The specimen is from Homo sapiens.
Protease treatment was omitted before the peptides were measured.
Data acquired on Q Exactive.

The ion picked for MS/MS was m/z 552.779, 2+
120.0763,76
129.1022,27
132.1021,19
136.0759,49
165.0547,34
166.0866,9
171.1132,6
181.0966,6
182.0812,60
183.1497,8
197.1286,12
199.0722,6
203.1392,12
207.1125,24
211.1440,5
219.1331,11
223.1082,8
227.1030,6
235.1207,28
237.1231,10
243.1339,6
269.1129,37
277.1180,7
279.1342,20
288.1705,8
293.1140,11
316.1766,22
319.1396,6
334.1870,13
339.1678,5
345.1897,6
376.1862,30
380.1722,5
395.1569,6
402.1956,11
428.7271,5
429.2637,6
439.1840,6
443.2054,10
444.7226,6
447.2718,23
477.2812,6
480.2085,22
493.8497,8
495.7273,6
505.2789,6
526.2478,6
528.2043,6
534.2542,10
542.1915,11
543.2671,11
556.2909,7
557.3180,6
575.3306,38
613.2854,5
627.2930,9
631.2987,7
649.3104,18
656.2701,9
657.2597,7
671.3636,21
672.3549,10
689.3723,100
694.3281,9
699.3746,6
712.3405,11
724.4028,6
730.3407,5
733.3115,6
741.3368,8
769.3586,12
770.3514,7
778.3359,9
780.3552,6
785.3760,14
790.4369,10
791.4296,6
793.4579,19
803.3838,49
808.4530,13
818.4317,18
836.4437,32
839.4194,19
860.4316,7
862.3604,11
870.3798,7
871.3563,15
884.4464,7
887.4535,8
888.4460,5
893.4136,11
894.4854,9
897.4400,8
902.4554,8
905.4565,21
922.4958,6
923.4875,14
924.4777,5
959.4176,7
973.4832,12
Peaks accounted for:
- 182.0812: y_1 +Y
- 269.1129: y_2 +S
- 235.1207: b_2 +HP
- 334.1870: b_3 +V
- 447.2718: b_4 +I
- 575.3306: b_5 +Q
- 288.1705: b_5++
- 689.3723: b_6 +N
- 345.1897: b_6++
- 836.4437: b_7 +F
- 316.1766: b_3-H2O
- 429.2637: b_4-H2O
- 557.3180: b_5-H2O
- 671.3636: b_6-H2O
- 672.3549: b_6-NH3
- 818.4317: b_7-H2O
- 905.4565: b_8-H2O
- 136.0759: imm Y
Top hit: HPVIQNFSY 99%
PTMs: none | Molecular formula: C52H73N13O14 | Matched intensity: 35% | Bonds covered: 7 of 8 | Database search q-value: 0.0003 | Precursor neutral mass: 1103.543 Da | Residues whose order the peaks leave open: H1-P2